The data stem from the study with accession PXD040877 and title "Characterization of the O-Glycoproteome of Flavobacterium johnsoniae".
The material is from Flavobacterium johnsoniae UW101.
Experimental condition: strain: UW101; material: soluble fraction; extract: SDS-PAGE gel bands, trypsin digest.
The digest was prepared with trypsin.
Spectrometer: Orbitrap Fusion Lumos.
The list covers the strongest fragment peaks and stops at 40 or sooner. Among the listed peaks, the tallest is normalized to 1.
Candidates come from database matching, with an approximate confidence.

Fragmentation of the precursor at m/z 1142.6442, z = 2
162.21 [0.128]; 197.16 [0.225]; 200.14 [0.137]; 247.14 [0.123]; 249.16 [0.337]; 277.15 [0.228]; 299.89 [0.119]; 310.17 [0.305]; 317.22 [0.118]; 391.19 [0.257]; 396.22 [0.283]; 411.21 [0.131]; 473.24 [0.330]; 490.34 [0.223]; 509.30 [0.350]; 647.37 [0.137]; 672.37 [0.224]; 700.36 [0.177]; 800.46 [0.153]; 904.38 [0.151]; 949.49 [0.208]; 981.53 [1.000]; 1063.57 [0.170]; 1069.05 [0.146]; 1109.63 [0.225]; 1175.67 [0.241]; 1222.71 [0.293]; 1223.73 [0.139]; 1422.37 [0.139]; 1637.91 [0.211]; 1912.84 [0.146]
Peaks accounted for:
310.17 → y2
473.24 → y3
700.36 → y5
981.53 → y8
1109.63 → y9
1222.71 → y10
1637.91 → y14
647.37 → b5
949.49 → b8
1175.67 → b10
249.16 → IY-CO internal
277.15 → IY internal
391.19 → NLY internal
396.22 → PAIN internal
509.30 → PAINL internal
672.37 → PAINLY internal
Possible sequences:
* KIYLESNTILKPAINLYYK | 0.90
Modified residues: none; Precursor mass error: -6.1 ppm; Matched intensity: 68%; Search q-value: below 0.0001; Protein's organism: Flavobacterium johnsoniae; Order not shown by the fragments: K1-E5, S6-T8, P12-I14, N15-L16, Y18-K19